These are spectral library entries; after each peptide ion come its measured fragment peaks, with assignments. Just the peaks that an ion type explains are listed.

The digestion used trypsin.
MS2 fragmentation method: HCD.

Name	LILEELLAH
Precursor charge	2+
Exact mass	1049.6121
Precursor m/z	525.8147
mz;I(rel);assignment
102.055;13.2;imm(E)
110.071;34.8;imm(H)
156.077;48.2;y1
199.181;100.0;a2
227.114;37.0;y2
227.176;30.5;b2
340.197;12.3;y3
372.177;26.9;internal-LEE
453.283;6.4;y4
485.261;14.0;internal-ILEE
582.326;11.3;y5
693.356;10.7;y6-H2O
711.368;12.9;y6
824.453;24.0;y7
//
ID confidence: high